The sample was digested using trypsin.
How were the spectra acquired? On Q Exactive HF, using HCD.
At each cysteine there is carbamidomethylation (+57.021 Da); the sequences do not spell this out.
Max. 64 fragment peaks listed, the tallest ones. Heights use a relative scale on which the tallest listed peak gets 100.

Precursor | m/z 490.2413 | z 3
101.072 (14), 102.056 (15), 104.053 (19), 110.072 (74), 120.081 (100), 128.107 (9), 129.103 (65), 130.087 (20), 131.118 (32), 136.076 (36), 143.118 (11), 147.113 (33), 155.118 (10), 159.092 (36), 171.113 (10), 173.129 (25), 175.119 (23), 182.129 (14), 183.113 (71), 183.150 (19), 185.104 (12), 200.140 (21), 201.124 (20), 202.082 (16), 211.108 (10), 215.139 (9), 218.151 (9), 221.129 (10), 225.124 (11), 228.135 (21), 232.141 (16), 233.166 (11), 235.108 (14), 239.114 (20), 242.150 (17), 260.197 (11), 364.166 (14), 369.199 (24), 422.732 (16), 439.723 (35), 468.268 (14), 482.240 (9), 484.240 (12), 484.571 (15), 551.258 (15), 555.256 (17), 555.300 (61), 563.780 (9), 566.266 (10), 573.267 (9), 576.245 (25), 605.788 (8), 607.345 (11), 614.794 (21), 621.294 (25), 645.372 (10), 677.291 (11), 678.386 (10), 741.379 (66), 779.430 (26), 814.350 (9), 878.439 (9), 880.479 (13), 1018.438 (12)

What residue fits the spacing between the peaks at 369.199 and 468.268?
Peak-to-peak difference 99.069; matches valine (V), residue mass 99.068.

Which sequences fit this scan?
  QVDFTHWSVHGR [high]

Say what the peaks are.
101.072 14 a1
102.056 15 ?
104.053 19 ?
110.072 74 imm H
120.081 100 imm F
128.107 9 ?
129.103 65 ?
130.087 20 ?
131.118 32 ?
136.076 36 ?
143.118 11 ?
147.113 33 ?
155.118 10 ?
159.092 36 imm W
171.113 10 ?
173.129 25 ?
175.119 23 y1
182.129 14 ?
183.113 71 ?
183.150 19 ?
185.104 12 y3(2+)
200.140 21 a2
201.124 20 ?
202.082 16 ?
211.108 10 b2-NH3
215.139 9 ?
218.151 9 ?
221.129 10 ?
225.124 11 ?
228.135 21 b2
232.141 16 y2
233.166 11 ?
235.108 14 ?
239.114 20 internal TH
242.150 17 ?
260.197 11 ?
364.166 14 ?
369.199 24 y3
422.732 16 ?
439.723 35 y7(2+)
468.268 14 y4
482.240 9 ?
484.240 12 p-H2O(3+)
484.571 15 p-NH3(3+)
551.258 15 ?
555.256 17 ?
555.300 61 y5
563.780 9 y9(2+)
566.266 10 ?
573.267 9 b5-H2O
576.245 25 ?
605.788 8 ?
607.345 11 ?
614.794 21 ?
621.294 25 y10(2+)
645.372 10 ?
677.291 11 ?
678.386 10 ?
741.379 66 y6
779.430 26 ?
814.350 9 ?
878.439 9 y7
880.479 13 ?
1018.438 12 ?

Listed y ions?
y1, y2, y3, y4, y5, y6, y7, y9 and y10.